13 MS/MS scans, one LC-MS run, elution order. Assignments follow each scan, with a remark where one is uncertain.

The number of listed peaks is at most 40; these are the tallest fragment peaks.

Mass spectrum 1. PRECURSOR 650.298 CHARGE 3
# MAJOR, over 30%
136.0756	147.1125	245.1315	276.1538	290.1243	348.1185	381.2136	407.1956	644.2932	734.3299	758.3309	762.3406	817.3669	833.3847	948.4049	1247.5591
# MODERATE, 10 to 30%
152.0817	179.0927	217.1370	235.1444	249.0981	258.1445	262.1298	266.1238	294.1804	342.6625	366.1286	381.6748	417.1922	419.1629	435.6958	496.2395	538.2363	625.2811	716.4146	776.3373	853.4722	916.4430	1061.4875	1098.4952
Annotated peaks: no assignments
Rank 1: unassigned

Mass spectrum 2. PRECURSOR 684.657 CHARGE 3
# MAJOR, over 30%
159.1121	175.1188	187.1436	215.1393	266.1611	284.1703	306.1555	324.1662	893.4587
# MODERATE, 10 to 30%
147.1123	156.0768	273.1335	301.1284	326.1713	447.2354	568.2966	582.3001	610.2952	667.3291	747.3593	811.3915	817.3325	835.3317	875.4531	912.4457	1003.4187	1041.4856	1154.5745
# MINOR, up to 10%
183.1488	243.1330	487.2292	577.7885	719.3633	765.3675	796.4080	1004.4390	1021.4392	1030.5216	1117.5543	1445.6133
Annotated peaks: 147.1123 [y1]; 284.1703 [y2]; 568.2966 [y4]; 796.4080 [y6]; 893.4587 [y7]; 447.2354 [y7++]; 1030.5216 [y8]; 1117.5543 [y9]; 324.1662 [b3]; 487.2292 [b4]; 835.3317 [b7]; 1021.4392 [b9]; 266.1611 [y2-H2O]; 875.4531 [y7-H2O]; 306.1555 [b3-H2O]; 817.3325 [b7-H2O]; 1003.4187 [b9-H2O]; 159.1121 [a2]; 273.1335 [int. HY-CO]; 301.1284 [int. HY]; 326.1713 [int. PLD]; 610.2952 [int. PLDFH]; 747.3593 [int. PLDFHH]
Rank 1: SVHYC[+57.0215]STVSHPLDFHHK via the M+1 peak
Match probability: 99%
Chemical formula: C91H131N27O26S; Bonds covered: 10 of 16; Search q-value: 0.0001

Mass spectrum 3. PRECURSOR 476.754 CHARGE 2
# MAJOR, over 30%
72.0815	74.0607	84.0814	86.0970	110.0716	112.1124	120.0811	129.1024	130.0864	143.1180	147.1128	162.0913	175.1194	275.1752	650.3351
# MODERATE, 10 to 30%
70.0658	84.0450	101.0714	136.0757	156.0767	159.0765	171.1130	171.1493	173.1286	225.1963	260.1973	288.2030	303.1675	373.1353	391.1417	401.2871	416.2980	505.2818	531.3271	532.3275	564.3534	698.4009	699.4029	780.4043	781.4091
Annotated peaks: 147.1128 [y1]; 260.1973 [y2]; 650.3351 [y6]; 303.1675 [b2]; 129.1024 [y1-H2O]; 130.0864 [y1-NH3]; 112.1124 [a1]; 275.1752 [a2]; 74.0607 [T immonium]; 84.0814 [K-NH3 immonium]; 86.0970 [L/I immonium]; 136.0757 [Y immonium]
Rank 1: [+26.0157]-IYSSDTIK
Match probability: 40%
Alternatives: something unlisted (60%)

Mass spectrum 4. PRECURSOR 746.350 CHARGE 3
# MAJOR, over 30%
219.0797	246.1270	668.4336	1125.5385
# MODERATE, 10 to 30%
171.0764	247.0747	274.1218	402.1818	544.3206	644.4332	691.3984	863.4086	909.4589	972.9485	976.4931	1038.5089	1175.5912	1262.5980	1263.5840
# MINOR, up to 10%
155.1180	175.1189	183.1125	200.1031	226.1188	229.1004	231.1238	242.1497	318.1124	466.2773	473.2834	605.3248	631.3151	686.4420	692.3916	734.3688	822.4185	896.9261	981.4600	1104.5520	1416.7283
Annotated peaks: 175.1189 [y1]; 473.2834 [y4]; 544.3206 [y5]; 909.4589 [y8]; 1038.5089 [y9]; 1125.5385 [y10]; 1262.5980 [y11]; 981.4600 [y17++]; 274.1218 [b2]; 402.1818 [b3]; 972.9485 [y17-NH3++]; 246.1270 [a2]; 219.0797 [int. SM]; 242.1497 [int. LQ]
Rank 1: C[+57.0215]LQEAENKHSESMFALQGR via the M+2 peak
Match probability: 99%
Chemical formula: C92H147N29O32S2; Bonds covered: 9 of 18; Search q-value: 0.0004

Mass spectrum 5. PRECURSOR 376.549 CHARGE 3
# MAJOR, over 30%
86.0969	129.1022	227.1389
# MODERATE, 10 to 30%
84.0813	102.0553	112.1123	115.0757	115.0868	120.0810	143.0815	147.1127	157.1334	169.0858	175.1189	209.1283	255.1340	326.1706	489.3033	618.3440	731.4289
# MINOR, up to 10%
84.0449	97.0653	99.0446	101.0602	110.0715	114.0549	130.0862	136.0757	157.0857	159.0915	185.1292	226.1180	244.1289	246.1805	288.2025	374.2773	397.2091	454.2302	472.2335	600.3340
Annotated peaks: 147.1127 [y1]; 246.1805 [y2]; 374.2773 [y3]; 489.3033 [y4]; 618.3440 [y5]; 731.4289 [y6]; 255.1340 [b2]; 326.1706 [b3]; 397.2091 [b4]; 129.1022 [y1-H2O]; 130.0862 [y1-NH3]; 600.3340 [y5-H2O]; 114.0549 [a1]; 227.1389 [a2]; 115.0868 [int. AA-CO]; 143.0815 [int. AA]; 157.1334 [int. LA-CO]; 185.1292 [int. LA]; 244.1289 [int. DK]; 84.0449 [E-H2O immonium]; 84.0813 [K-NH3 immonium]; 86.0969 [L/I immonium]; 102.0553 [E immonium]
Rank 1: [+26.0157]-DLAALEDKVK
Match probability: 85%
Alternatives: something unlisted (15%)
Bonds covered: 8 of 9; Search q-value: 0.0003

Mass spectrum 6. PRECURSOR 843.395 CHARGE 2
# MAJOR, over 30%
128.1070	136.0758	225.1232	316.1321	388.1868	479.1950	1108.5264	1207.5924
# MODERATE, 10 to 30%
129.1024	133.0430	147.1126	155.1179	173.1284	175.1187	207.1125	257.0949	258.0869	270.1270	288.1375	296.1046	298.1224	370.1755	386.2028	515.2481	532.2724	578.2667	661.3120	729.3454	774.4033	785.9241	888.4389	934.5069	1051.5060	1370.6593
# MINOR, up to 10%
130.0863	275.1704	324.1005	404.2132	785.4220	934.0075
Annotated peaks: 147.1126 [y1]; 275.1704 [y2]; 404.2132 [y3]; 532.2724 [y4]; 661.3120 [y5]; 774.4033 [y6]; 888.4389 [y7]; 1051.5060 [y8]; 1108.5264 [y9]; 1207.5924 [y10]; 1370.6593 [y11]; 316.1321 [b2]; 479.1950 [b3]; 578.2667 [b4]; 129.1024 [y1-H2O]; 130.0863 [y1-NH3]; 386.2028 [y3-H2O]; 515.2481 [y4-NH3]; 298.1224 [b2-H2O]; 128.1070 [a1]; 288.1375 [a2]; 296.1046 [int. C[+57.0215]Y-CO]; 324.1005 [int. C[+57.0215]Y]; 133.0430 [C(cam) immonium]; 136.0758 [Y immonium]
Rank 1: [+42.0106]-LC[+57.0215]YVGYNIEQEQK
Match probability: 90%
Chemical formula: C74H112N18O25S; Bonds covered: 11 of 12; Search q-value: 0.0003

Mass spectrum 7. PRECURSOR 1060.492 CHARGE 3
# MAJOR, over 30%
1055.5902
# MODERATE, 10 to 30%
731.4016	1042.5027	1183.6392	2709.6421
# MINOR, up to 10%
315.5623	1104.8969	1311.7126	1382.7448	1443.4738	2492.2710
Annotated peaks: 731.4016 [y6]; 1055.5902 [y9]; 1183.6392 [y10]; 1311.7126 [y11]; 1382.7448 [y12]
Rank 1: FEFQPHMGDM[+15.9949]ASQLC[+57.0215]AQQPVQSELVQR via the M+2 peak
Match probability: 30%
Alternatives: FEFQPHM[+15.9949]GDMASQLC[+57.0215]AQQPVQSELVQR via the M+2 peak (30%); something unlisted (40%)
Positional isomers that this scan does not fully resolve.

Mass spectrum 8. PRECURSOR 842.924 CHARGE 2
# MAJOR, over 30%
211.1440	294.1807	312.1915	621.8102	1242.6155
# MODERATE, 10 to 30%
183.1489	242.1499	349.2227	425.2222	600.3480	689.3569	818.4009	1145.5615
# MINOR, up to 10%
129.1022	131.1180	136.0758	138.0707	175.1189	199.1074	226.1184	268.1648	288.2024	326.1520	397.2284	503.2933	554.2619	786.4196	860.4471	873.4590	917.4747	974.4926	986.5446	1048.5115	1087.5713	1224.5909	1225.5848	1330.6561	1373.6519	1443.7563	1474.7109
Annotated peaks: 175.1189 [y1]; 503.2933 [y5]; 689.3569 [y7]; 818.4009 [y8]; 917.4747 [y9]; 1048.5115 [y10]; 1145.5615 [y11]; 1242.6155 [y12]; 621.8102 [y12++]; 1373.6519 [y13]; 1474.7109 [y14]; 211.1440 [b2]; 312.1915 [b3]; 1225.5848 [y12-NH3]; 294.1807 [b3-H2O]; 425.2222 [b4-H2O]; 183.1489 [a2]; 242.1499 [int. GLA]; 326.1520 [int. MPP]; 554.2619 [int. PPMVE]
Rank 1: [+26.0157]-LATMPPMVEGEGLASR
Match probability: 90%
Bonds covered: 10 of 15; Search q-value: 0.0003

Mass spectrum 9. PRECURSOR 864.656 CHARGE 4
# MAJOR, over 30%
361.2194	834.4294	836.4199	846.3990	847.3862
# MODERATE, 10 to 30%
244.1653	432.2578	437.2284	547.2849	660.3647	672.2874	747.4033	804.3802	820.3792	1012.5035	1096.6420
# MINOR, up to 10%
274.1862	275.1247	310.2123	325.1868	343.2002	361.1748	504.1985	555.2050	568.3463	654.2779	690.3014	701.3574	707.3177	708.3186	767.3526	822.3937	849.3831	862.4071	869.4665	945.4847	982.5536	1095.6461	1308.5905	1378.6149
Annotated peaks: 432.2578 [y4]; 547.2849 [y5]; 660.3647 [y6]; 747.4033 [y7]; 834.4294 [y8]; 654.2779 [y12++]; 1378.6149 [y13]; 343.2002 [b3]; 325.1868 [b3-H2O]
Rank 1: QTLNSTWQGTDLMHNHVLADDDQSSLDSLGR via the M+1 peak
Match probability: 85%
Alternatives: something unlisted (15%)
Chemical formula: C143H224N44O54S; Bonds covered: 8 of 30; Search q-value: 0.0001

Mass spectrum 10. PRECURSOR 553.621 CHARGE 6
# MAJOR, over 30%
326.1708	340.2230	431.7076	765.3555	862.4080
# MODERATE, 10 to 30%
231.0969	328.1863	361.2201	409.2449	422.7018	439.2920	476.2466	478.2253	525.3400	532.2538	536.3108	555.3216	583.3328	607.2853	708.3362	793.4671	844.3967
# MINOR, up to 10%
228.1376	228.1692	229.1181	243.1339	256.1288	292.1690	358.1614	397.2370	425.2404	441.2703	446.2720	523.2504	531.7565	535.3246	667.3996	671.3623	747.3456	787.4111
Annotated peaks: 446.2720 [y4]; 583.3328 [y5]; 292.1690 [y5++]; 793.4671 [y7]; 397.2370 [y7++]; 231.0969 [b2]; 326.1708 [b3-H2O]; 425.2404 [b4-H2O]
Rank 1: TEIVQLLLQHM[+15.9949]AHPDAATTN[+0.9840]GYTPLHISAR via the M+1 peak
Match probability: 40%
Alternatives: TEIVQLLLQHM[+15.9949]AHPDAATTNGYTPLHISAR via the M+2 peak (15%); something unlisted (45%)
Either deamidation, or the instrument picked a heavier isotope.

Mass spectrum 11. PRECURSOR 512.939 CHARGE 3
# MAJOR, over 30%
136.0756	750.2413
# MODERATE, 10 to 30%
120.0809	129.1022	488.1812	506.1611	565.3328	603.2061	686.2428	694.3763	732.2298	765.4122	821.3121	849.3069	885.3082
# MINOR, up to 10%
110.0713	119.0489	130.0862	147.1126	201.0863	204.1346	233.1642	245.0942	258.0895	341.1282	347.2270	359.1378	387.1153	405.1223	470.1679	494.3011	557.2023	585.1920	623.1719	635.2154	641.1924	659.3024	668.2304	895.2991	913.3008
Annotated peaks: 147.1126 [y1]; 347.2270 [y3]; 494.3011 [y4]; 565.3328 [y5]; 694.3763 [y6]; 765.4122 [y7]; 659.3024 [b5]; 129.1022 [y1-H2O]; 130.0862 [y1-NH3]; 120.0809 [F immonium]
Rank 1: [+42.0106]-EKDMLLAEAFSLK
Match probability: 80%
Alternatives: EK[+42.0106]DMLLAEAFSLK (10%)
Positional isomers that this scan does not fully resolve.

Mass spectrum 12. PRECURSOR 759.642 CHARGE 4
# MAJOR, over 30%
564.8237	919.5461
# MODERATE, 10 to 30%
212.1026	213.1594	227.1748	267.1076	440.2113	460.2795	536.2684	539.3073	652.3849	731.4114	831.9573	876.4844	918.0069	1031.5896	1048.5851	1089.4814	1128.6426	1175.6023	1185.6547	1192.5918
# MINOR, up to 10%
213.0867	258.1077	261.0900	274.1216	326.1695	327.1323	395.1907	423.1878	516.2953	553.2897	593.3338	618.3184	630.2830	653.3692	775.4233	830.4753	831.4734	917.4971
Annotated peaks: 539.3073 [y4]; 652.3849 [y5]; 919.5461 [y8]; 460.2795 [y8++]; 1048.5851 [y9]; 1185.6547 [y10]; 593.3338 [y10++]; 731.4114 [y12++]; 831.4734 [y14++]; 917.4971 [y16++]; 212.1026 [b2]; 327.1323 [b3]; 440.2113 [b4]; 553.2897 [b5]; 1089.4814 [b10]; 1192.5918 [b22++]; 516.2953 [y9-NH3++]; 423.1878 [b4-NH3]; 536.2684 [b5-NH3]; 213.0867 [int. PD]; 213.1594 [int. LV]; 227.1748 [int. IL]; 267.1076 [int. HE]; 326.1695 [int. PDI]; 918.0069 [y16++ isotope]
Rank 1: NPDILVGENDLTALSYLHEPAVLHNLR plus a sodium ion in place of a proton (+21.982 Da), site not determined
Match probability: 90%

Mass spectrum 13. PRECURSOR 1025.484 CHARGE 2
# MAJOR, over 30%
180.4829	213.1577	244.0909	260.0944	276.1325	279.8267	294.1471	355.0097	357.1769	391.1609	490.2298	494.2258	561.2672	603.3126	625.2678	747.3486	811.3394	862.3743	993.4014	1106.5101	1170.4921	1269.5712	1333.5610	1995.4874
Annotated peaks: 294.1471 [y2]; 494.2258 [y4]; 625.2678 [y5]; 811.3394 [y6]; 1170.4921 [y9]; 1333.5610 [y10]; 490.2298 [b4]; 603.3126 [b5]; 561.2672 [y5-CH4SO]; 747.3486 [y6-CH4SO]; 862.3743 [y7-CH4SO]; 357.1769 [int. QDL]; 391.1609 [int. FQD]
Rank 1: VFQDLLYLMDWMAEM[+15.9949]K via the M+1 peak
Match probability: 99%
Chemical formula: C94H141N19O26S3; Bonds covered: 8 of 15; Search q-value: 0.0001

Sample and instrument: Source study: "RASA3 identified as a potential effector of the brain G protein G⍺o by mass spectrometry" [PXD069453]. organism=Mus musculus. The study asks whether activated Gαo directly binds effector proteins in the brain. Gαo complexes were immunopurified from mouse brain lysates pretreated with GDP or GTPγS, with control IgG immunoprecipitations as negative controls, in triplicate, and analysed by LC-MS/MS to find proteins enriched with active Gαo. Experimental condition: material: whole brain lysate immunoprecipitate; treatment: control IgG IP; extract: gel plug in-gel tryptic digest. Enzymatic digestion was performed using trypsin. Run on Q Exactive Plus, fragmented with HCD.